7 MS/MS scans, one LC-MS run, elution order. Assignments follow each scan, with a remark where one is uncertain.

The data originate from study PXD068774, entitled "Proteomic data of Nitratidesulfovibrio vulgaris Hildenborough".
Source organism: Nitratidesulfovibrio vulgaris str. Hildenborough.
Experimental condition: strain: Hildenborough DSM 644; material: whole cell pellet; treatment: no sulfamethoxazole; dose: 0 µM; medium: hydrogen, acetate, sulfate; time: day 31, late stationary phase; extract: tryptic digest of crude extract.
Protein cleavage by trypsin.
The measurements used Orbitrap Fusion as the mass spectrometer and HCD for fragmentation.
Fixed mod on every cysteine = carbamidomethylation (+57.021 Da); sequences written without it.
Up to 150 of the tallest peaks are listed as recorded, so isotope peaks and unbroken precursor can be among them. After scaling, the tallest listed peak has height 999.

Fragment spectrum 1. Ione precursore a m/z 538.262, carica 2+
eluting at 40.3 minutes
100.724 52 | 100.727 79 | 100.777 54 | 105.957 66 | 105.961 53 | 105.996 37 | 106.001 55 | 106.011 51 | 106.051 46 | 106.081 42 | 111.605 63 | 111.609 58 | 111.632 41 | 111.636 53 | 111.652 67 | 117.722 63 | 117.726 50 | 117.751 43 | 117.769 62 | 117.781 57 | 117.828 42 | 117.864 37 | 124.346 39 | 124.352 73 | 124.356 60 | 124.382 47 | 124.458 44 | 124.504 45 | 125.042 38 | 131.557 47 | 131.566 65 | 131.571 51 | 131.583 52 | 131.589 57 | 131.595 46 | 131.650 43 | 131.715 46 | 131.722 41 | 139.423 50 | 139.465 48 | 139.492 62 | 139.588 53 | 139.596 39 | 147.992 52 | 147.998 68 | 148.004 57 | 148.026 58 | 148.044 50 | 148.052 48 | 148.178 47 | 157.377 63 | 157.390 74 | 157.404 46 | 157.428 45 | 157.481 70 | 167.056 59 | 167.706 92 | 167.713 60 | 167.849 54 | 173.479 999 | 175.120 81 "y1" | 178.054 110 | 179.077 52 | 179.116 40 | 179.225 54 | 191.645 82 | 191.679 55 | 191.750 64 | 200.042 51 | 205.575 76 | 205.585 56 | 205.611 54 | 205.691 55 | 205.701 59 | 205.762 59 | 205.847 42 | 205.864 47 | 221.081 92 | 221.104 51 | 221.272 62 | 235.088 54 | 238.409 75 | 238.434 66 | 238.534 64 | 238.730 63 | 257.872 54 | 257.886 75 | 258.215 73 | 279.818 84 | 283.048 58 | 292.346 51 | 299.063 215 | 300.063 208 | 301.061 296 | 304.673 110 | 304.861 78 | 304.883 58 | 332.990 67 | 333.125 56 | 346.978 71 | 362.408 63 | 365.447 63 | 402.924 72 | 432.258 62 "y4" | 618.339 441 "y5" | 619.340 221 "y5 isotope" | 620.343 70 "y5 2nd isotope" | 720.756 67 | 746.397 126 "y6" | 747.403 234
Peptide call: DDVQWSGIR
Probability correct: 0.90
Other candidates: none close
Formula: C46H70N14O16 | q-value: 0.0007 | Observed mass: 1074.509 Da

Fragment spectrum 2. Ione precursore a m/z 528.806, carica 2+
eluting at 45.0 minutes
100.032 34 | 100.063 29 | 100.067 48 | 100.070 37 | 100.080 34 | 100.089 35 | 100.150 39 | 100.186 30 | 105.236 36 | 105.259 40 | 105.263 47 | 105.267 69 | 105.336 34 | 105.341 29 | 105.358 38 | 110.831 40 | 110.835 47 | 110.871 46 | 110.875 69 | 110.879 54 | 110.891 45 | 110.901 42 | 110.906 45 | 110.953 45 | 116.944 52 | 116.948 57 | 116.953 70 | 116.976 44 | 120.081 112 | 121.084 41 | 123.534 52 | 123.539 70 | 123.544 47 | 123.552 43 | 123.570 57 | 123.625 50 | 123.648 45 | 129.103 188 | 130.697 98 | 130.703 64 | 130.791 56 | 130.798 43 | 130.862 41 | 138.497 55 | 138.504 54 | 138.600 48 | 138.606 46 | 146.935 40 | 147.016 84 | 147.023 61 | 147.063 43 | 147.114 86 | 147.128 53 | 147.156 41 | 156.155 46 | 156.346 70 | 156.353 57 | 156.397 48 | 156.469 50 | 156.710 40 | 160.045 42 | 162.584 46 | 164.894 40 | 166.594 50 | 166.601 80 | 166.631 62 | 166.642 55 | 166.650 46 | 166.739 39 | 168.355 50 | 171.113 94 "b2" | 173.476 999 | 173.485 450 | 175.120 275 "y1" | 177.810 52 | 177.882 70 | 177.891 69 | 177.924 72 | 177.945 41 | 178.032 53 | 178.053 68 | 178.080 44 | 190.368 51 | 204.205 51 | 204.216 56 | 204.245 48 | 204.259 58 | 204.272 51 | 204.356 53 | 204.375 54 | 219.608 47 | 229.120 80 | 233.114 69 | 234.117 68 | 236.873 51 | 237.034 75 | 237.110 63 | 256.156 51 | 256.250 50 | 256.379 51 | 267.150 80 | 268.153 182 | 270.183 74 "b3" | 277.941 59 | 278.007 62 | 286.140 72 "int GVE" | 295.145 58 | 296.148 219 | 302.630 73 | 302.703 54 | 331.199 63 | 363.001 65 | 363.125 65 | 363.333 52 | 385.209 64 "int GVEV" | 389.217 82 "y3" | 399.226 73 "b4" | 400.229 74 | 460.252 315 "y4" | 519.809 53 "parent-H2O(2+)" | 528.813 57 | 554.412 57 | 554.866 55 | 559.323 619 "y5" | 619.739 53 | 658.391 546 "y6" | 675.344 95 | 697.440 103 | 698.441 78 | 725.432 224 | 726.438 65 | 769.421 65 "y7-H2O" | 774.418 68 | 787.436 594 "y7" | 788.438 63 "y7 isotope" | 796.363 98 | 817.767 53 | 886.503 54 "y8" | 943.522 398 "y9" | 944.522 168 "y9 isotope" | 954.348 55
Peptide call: LGVEVVAVDR
Probability correct: 0.99
Other candidates: none close
Formula: C46H81N13O15 | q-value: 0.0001 | Observed mass: 1055.597 Da

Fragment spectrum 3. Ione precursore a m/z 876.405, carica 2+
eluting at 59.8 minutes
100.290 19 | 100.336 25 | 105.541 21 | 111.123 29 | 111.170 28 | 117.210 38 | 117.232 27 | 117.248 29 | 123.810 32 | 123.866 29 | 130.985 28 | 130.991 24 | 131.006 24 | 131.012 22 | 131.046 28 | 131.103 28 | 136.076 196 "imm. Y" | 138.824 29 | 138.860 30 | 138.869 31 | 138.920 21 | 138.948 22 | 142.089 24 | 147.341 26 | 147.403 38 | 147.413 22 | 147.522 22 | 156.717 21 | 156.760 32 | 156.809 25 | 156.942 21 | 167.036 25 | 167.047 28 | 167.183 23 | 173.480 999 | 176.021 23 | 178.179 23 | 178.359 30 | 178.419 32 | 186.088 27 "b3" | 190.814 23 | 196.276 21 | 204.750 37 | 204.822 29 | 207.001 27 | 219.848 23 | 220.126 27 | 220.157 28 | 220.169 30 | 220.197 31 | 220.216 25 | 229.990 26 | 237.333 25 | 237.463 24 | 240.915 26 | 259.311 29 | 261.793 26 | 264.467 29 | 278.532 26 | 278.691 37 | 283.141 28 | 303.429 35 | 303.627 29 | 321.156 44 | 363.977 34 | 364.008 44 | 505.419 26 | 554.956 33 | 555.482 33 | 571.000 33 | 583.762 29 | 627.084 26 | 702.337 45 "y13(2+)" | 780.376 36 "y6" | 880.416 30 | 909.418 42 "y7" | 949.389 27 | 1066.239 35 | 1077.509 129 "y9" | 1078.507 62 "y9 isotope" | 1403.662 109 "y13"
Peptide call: GGAYPAGTPAEGWDFQK
Probability correct: 0.90
Other candidates: none close
Formula: C80H110N20O25 | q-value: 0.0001 | Observed mass: 1750.795 Da

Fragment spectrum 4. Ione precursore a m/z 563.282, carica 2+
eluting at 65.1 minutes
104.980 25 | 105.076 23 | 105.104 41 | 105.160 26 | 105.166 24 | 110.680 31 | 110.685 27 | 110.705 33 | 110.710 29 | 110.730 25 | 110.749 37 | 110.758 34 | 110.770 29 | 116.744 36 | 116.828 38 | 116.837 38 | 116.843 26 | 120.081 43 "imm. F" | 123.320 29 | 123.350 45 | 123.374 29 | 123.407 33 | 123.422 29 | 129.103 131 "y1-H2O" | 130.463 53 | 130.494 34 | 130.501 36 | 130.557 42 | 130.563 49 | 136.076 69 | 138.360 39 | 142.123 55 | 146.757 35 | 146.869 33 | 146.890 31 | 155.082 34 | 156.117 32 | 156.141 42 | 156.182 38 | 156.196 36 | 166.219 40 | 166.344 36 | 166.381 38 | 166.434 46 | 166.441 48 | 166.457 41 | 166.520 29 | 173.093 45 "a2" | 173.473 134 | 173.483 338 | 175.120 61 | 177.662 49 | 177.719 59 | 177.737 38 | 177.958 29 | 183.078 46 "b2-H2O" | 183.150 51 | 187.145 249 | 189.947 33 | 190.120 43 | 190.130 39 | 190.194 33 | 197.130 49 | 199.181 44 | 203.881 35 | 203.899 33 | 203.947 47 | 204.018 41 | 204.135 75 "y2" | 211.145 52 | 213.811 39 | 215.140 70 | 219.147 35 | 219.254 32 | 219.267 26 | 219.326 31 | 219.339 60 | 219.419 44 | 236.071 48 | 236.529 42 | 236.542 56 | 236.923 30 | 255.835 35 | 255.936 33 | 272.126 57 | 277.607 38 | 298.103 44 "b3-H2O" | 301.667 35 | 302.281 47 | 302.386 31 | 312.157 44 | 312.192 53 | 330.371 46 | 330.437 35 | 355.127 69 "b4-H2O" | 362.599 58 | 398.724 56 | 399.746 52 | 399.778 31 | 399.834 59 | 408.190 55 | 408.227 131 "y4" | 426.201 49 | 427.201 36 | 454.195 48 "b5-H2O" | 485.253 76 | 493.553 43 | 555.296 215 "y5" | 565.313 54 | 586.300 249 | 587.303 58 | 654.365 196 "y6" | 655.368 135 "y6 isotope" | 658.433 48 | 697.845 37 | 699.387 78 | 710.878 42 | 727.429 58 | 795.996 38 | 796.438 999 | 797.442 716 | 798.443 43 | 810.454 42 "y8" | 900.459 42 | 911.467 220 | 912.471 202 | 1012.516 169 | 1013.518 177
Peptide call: EADGVVFGFGK
Probability correct: 0.90
Other candidates: none close
Formula: C52H76N12O16 | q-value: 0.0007 | Observed mass: 1124.549 Da
Another precursor seems to contribute: ITDPLTFYR (2+), giving y1 175.12, b2 215.14, y3 485.25, y4 586.30, y5 699.39, y6 796.44, y7 911.47, y8 1012.52

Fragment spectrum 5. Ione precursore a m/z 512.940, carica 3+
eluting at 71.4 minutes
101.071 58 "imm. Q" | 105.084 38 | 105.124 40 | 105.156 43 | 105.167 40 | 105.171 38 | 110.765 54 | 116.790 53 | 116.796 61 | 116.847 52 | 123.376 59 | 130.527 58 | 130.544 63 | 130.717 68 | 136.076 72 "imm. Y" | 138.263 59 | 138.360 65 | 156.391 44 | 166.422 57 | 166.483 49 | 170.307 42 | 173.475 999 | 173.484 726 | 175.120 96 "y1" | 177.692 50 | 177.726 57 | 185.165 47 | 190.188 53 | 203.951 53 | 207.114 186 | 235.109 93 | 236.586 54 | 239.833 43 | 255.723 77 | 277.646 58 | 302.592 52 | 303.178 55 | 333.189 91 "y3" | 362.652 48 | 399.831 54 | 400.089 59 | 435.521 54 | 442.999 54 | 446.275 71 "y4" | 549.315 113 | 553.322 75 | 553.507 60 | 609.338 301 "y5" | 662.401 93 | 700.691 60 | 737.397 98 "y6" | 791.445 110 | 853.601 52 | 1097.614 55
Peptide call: EGQTLASIQYLASR
Probability correct: 0.90
Other candidates: none close
Formula: C66H109N19O23 | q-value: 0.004 | Observed mass: 1535.798 Da

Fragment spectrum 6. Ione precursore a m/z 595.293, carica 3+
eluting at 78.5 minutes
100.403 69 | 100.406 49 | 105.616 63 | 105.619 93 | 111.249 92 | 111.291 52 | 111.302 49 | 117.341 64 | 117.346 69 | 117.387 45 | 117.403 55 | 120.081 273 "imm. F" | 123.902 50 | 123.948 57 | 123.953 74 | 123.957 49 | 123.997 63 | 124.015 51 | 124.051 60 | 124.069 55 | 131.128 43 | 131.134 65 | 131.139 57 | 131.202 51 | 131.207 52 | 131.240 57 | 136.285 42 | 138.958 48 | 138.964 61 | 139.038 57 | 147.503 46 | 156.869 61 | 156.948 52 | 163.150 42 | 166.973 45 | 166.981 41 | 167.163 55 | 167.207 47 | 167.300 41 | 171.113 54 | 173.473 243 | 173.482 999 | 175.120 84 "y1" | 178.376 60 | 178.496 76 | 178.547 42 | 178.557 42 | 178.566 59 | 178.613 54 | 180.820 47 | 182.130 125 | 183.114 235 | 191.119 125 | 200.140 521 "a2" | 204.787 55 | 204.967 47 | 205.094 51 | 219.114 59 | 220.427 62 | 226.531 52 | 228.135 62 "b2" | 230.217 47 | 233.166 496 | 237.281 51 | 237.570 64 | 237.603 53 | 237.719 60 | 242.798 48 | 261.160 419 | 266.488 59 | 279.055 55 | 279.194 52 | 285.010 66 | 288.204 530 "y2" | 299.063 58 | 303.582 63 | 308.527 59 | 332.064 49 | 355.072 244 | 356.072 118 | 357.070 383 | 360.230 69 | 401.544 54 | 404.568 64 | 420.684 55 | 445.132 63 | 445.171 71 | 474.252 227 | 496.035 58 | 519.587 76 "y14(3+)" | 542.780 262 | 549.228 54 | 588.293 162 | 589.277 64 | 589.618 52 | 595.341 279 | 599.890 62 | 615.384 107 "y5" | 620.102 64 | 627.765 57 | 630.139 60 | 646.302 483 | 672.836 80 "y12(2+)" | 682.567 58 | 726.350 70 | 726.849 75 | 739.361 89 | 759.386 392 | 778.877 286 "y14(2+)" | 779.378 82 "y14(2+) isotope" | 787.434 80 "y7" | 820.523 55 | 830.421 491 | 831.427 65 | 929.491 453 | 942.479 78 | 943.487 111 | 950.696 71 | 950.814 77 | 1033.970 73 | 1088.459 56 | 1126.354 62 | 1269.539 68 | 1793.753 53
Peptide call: QVPDGFDTHGDIVDLR
Probability correct: 0.90
Other candidates: none close
Formula: C77H118N22O27 | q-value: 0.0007 | Observed mass: 1782.857 Da
Another precursor seems to contribute: FLVALGDMPAR (2+), giving b2 261.16, b3 360.23, y4 474.25, y5 589.28, y6 646.30, y7 759.39, y8 830.42, y9 929.49

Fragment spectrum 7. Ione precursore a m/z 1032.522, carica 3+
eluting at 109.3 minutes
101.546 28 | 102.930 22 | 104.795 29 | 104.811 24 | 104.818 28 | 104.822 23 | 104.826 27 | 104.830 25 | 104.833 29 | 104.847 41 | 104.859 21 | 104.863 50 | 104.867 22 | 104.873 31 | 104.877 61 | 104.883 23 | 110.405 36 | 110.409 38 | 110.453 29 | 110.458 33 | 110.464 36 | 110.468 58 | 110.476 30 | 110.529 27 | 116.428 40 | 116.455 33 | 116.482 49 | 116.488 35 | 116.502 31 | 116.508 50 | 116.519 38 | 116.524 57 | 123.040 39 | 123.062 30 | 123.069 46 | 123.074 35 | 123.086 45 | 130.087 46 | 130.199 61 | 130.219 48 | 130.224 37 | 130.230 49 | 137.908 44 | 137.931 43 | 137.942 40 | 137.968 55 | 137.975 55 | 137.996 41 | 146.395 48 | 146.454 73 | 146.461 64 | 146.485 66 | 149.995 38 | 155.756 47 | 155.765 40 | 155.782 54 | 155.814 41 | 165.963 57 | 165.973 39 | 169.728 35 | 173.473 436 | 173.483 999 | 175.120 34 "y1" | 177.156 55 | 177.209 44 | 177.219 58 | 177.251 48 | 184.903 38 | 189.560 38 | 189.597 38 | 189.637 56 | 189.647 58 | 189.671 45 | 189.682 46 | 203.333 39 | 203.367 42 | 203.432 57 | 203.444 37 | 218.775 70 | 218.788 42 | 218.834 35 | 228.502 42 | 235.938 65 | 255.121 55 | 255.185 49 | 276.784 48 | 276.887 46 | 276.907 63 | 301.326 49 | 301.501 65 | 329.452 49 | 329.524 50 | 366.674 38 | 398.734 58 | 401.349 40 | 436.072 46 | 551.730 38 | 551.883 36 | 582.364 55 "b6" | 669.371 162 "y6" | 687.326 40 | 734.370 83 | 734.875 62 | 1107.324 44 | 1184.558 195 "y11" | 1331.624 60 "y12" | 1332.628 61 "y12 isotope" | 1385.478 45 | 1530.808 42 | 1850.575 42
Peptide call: LAVGQLPACVEASNGAILFGDLDDPNSPVR
Probability correct: 0.60
Other candidates: none close
Observed mass: 3094.544 Da